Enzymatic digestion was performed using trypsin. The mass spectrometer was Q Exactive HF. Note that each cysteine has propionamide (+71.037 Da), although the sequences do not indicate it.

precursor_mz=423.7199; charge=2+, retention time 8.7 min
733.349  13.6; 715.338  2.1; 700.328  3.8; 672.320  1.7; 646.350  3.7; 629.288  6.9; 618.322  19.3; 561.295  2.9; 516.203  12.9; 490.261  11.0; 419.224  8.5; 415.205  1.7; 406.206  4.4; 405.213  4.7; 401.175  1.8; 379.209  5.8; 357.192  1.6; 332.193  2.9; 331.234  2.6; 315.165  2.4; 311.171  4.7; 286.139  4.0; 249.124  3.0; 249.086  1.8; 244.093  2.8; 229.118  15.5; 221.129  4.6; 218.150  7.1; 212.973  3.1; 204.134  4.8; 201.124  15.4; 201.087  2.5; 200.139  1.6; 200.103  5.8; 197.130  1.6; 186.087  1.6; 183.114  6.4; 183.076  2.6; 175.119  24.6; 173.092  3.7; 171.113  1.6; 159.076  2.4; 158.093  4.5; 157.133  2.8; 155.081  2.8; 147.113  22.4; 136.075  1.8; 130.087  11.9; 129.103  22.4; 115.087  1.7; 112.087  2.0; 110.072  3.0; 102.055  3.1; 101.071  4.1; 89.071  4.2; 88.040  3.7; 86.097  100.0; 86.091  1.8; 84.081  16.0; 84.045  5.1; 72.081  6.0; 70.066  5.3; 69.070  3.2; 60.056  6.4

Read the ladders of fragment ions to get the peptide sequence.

The neutral mass of the precursor (m/z 423.7199, 2+) is 845.425 Da.

y ions: C-terminus first, starting mass water plus a proton (19.018):
y1 147.113: +128.095 = K
y2 204.134: +57.021 = G
y3 332.193: +128.059 = Q
y4 419.224: +87.031 = S
y5 490.261: +71.037 = A
y6 561.295: +71.034 = A
y7 618.322: +57.027 = G
y8 733.349: +115.027 = D
Delta mass, final y ion to intact peptide (MH+): 113.08 = L/I

b series, N-terminal end first, starting from the mass of a proton (1.007):
b2 229.118: +228.111 = a gap that may be D + L/I, or E + V, or M + P (this step gives no order)
b3 286.139: +57.021 = G
b ion 700.328: +414.189 = an unassigned stretch
Spacing between the final b ion and MH+ minus water: 128.09 = K

For the matched peptide, IDGAASQGK, the calculated mass is 845.424 Da. The mass differences alone cannot distinguish L from I.

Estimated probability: 99%
Assigned peaks:
imm(Q-NH3): 84.05
imm(K-NH3): 84.08
imm(L/I): 86.10
imm(D): 88.04
imm(Q): 101.07
y1-H2O: 129.10
y1-NH3: 130.09
y1: 147.11
internal QG-CO: 158.09
internal AS: 159.08
internal QG: 186.09
internal GAA: 200.10
a2: 201.12
y2: 204.13
b2: 229.12
internal DGA: 244.09
b3: 286.14
y3-NH3: 315.17
y3: 332.19
p-NH3++: 415.21
y4: 419.22
y5: 490.26
y6: 561.30
y7: 618.32
b8: 700.33
y8-H2O: 715.34
y8: 733.35